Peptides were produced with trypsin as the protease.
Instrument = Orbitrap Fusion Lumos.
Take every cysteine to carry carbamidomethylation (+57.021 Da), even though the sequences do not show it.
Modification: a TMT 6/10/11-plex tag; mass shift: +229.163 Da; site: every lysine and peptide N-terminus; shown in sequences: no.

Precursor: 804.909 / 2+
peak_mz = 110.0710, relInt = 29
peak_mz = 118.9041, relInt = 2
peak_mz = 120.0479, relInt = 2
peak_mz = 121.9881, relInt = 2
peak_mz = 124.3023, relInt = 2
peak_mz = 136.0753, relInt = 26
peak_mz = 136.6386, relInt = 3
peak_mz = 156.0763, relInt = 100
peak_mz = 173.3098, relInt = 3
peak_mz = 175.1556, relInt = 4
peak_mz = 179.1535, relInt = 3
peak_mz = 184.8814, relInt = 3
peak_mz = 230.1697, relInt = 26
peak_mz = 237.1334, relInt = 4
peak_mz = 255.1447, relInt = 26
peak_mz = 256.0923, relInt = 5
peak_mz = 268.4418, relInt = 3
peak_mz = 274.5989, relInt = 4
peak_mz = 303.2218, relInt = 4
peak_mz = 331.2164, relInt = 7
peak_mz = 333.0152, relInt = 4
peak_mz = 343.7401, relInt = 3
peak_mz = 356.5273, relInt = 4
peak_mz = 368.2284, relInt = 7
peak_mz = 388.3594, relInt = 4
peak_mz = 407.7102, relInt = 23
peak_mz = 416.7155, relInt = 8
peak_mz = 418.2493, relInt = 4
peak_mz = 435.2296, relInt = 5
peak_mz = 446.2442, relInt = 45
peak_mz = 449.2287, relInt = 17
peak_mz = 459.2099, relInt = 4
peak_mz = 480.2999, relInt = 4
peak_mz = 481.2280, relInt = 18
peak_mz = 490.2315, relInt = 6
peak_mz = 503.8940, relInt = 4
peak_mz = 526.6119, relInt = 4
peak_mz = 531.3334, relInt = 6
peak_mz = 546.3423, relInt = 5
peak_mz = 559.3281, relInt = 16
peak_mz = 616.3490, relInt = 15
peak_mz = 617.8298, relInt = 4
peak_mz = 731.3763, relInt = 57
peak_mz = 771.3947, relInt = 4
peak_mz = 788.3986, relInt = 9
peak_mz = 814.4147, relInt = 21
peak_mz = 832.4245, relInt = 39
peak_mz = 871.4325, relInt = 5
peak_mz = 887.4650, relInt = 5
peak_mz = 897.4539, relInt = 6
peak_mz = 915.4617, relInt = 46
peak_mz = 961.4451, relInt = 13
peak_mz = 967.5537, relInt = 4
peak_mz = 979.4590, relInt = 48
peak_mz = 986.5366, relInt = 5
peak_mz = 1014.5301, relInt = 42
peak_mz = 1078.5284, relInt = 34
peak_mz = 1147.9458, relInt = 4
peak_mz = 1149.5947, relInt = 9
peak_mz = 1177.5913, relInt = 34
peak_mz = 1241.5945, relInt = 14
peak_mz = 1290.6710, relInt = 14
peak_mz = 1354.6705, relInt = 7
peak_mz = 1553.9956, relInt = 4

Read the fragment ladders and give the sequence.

The precursor at m/z 804.909 with charge 2+ has a neutral mass of 1607.803 Da.

Series: y; read from: C-terminus; start: water plus a proton (19.018):
y1 156.0763: +137.0585 = H
y2 255.1447: +99.0684 = V
y3 368.2284: +113.0837 = L/I
Intact peptide (MH+) less the final y ion: 1240.58 = a gap, not read here

Reading from the N-terminal end, the b series starts at a proton (1.007):
b1 331.2164: +330.2091 = T with the terminal +229.16
b2 446.2442: +115.0278 = D
b3 559.3281: +113.0839 = L/I
b4 616.3490: +57.0209 = G
b5 731.3763: +115.0273 = D
b6 832.4245: +101.0482 = T
b7 979.4590: +147.0345 = M(+15.99)
b8 1078.5284: +99.0694 = V
b9 1241.5945: +163.0661 = Y
b10 1354.6705: +113.0760 = L/I
Taking water and the last b ion from MH+ leaves 236.13 = a gap that may be H + V (this step gives no order)

It matches TDIGDTM(ox)VYLVH, which is 1607.807 Da by calculation. The masses do not tell L from I, so that choice is not read from the ladders.

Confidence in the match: 0.99
Interpreted peaks: y1 +H (156.0763), y2 +V (255.1447), y3 +L (368.2284), b1 +T (331.2164), b2 +D (446.2442), b3 +I (559.3281), b4 +G (616.3490), b5 +D (731.3763), b6 +T (832.4245), b7 +M(ox) (979.4590), b8 +V (1078.5284), b9 +Y (1241.5945), b10 +L (1354.6705), y2-18 (237.1334), b6-18 (814.4147), b7-64 (915.4617), b7-18 (961.4451), b8-64 (1014.5301), b9-64 (1177.5913), b10-64 (1290.6710), a1 (303.2218), a2 (418.2493), a3 (531.3334), Imm-H (110.0710), Imm-Y (136.0753), tag ion (230.1697)